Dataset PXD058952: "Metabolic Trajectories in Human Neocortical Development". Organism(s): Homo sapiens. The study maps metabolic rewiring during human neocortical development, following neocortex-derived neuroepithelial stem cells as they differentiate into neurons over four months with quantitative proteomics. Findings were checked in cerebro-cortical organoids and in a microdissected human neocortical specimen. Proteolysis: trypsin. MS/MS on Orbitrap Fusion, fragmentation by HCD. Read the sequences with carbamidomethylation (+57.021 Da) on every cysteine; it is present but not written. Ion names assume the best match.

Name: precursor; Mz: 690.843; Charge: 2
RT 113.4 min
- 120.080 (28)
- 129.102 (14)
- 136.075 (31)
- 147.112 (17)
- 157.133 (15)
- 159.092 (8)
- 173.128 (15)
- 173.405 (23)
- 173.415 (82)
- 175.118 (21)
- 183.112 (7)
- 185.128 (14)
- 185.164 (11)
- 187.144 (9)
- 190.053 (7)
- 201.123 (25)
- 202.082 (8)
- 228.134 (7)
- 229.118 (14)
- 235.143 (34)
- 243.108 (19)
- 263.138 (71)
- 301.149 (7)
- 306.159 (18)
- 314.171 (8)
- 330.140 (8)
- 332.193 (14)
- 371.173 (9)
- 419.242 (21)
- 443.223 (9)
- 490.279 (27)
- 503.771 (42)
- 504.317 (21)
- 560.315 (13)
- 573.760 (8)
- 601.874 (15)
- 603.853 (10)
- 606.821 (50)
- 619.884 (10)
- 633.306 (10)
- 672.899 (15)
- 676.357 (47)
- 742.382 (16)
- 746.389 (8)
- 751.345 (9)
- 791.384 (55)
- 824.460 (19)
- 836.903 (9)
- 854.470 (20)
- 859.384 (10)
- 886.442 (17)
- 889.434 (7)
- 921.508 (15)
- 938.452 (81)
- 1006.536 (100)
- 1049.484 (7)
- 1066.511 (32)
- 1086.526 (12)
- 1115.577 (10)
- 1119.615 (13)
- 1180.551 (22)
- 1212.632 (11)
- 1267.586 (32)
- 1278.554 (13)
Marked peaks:
175.118	y1 +R
306.159	y2 +M
419.242	y3 +L
490.279	y4 +A
676.357	y5 +W
791.384	y6 +D
938.452	y7 +F
1066.511	y8 +Q
1180.551	y9 +N
1267.586	y10 +S
201.123	b2 +IS
443.223	b4 +NQ
1049.484	y8-NH3
183.112	b2-H2O
173.128	a2
330.140	int(SNQ)
120.080	imm(F)
159.092	imm(W)
Leading candidate: ISNQFDWALMR 0.99
Mods: none
Theoretical neutral mass: 1379.6656 Da
Explained intensity: 34%
Source protein: Leucine-rich PPR motif-containing protein, mitochondrial (LRPPRC, P42704)
Residues: 79-89